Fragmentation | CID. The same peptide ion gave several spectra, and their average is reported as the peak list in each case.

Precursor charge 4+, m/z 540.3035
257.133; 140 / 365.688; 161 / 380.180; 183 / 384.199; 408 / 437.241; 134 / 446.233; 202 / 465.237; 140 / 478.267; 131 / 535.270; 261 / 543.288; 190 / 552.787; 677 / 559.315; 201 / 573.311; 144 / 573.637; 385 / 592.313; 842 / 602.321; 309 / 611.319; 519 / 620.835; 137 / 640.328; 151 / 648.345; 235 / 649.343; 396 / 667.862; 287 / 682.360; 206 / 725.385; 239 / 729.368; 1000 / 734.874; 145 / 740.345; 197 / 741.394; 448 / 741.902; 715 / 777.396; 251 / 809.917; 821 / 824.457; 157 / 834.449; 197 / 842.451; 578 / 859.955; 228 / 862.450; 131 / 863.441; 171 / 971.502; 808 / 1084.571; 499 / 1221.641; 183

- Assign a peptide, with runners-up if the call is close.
  LVDIVHFLHLEIHNVFGR 99%

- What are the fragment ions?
  y_4 (478.267), y_5 (592.313), y_6 (729.368), y_7 (842.451), y_8 (971.502), y_9 (1084.571), y_10 (1221.641), y_10²⁺ (611.319), y_11²⁺ (667.862), y_12²⁺ (741.394), y_13²⁺ (809.917), y_14³⁺ (573.311), y_16³⁺ (649.343), y_17³⁺ (682.360), b_7 (824.457), y_10-H2O²⁺ (602.321), VHF internal (384.199), DIVH internal (465.237), HFLH internal (535.270), y_12²⁺ iso1 (741.902)

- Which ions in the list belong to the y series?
  y4, y5, y6, y7, y8, y9, y10, y11, y12, y13, y14, y16 and y17.

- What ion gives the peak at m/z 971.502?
  That's y_8 at m/z 971.502, in other words the last 8 residues (EIHNVFGR), charge 1+.

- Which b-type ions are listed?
  b7.